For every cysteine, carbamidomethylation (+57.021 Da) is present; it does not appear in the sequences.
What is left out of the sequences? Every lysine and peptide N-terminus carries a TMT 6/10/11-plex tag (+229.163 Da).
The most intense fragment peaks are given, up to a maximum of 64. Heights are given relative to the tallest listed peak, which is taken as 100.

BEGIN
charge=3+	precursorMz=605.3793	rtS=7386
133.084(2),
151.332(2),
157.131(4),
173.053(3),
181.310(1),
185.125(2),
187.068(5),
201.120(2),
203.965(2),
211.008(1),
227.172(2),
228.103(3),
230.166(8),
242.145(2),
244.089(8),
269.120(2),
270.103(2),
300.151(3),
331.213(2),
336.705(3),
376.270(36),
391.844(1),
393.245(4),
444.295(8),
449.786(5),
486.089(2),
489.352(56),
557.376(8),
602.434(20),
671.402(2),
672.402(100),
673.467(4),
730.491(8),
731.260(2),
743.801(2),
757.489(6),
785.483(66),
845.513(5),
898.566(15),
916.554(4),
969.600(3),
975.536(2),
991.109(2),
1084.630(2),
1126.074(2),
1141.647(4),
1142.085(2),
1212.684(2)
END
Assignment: TLLDILADGAILK, probability 99%
Mods: only the fixed ones
Chemical formula: C78[13C]8H150N16[15N]2O23
Mass error: -9.3 ppm
Share of listed intensity explained: 90%
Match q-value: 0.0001
Organism: Mus musculus
Precursor neutral mass: 1813.116 Da
Residues whose order the peaks leave open: none
Fragment annotation: LA-CO internal at 157.131, DG internal at 173.053, LA internal at 185.125, AD internal at 187.068, LL internal at 227.172, intact tag at 230.166, GAI internal at 242.145, ADG internal at 244.089, LAD internal at 300.151, b1 at 331.213, y1 at 376.270, b2 at 444.295, y2 at 489.352, b3 at 557.376, y3 at 602.434, b4 at 672.402, y4 at 673.467, y5 at 730.491, a5 at 757.489, b5 at 785.483, y6 at 845.513, b6 at 898.566, y7 at 916.554, b7 at 969.600, b8 at 1084.630, b9 at 1141.647, b10 at 1212.684

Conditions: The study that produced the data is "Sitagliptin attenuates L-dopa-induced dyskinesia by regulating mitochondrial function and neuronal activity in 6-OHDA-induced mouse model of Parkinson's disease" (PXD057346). This one is from Mus musculus. Conditions of this sample: run type: fraction series; material: striatum; mixed conditions: vehicle + L-dopa and sitagliptin + L-dopa; fraction: fraction 01. Enzyme used for proteolysis: trypsin. Setup: Orbitrap Exploris 240, HCD.